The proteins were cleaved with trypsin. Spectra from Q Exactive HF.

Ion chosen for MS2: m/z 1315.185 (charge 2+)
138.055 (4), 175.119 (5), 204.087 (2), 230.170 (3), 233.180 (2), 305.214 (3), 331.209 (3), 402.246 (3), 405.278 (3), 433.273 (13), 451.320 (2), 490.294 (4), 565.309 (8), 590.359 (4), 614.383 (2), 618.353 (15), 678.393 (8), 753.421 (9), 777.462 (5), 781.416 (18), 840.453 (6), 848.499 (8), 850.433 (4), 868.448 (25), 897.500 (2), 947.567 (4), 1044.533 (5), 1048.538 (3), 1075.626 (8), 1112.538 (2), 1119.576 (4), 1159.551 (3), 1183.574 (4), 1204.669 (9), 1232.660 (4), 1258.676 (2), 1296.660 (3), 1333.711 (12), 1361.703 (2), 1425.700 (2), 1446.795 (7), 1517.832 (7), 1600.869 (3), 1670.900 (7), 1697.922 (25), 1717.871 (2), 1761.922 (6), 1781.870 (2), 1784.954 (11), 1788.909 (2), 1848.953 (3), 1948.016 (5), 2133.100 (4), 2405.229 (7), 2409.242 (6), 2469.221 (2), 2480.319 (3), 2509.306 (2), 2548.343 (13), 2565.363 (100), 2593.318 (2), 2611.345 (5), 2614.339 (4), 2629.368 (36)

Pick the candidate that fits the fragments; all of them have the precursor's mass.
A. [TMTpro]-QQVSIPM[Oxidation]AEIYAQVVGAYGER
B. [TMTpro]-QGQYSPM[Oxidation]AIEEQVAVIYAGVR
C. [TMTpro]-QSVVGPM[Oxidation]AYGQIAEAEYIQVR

Candidate B. Matched b and y ions stand at 3 for A, 25 for B and 4 for C.

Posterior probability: 0.99
Peak annotations: {"y1": 175.119, "intact tag": 305.214, "y3": 331.209, "y4": 402.246, "a1": 405.278, "b1": 433.273, "b2": 490.294, "y5": 565.309, "a3": 590.359, "b3": 618.353, "y6": 678.393, "a4": 753.421, "y7": 777.462, "b4": 781.416, "a5": 840.453, "y8": 848.499, "b5-H2O": 850.433, "b5": 868.448, "y9": 947.567, "b7-CH4SO": 1048.538, "y10": 1075.626, "b7": 1112.538, "b8-CH4SO": 1119.576, "b8": 1183.574, "y11": 1204.669, "b9-CH4SO": 1232.660, "b9": 1296.660, "y12": 1333.711, "b10-CH4SO": 1361.703, "b10": 1425.700, "y13": 1446.795, "y14": 1517.832, "y15-CH4SO": 1600.869, "y16-CH4SO": 1697.922, "b13-CH4SO": 1717.871, "y16": 1761.922, "b13": 1781.870, "y17-CH4SO": 1784.954, "b14-CH4SO": 1788.909, "y17": 1848.953, "y18-CH4SO": 1948.016, "y20-CH4SO": 2133.100, "precursor": 2629.368}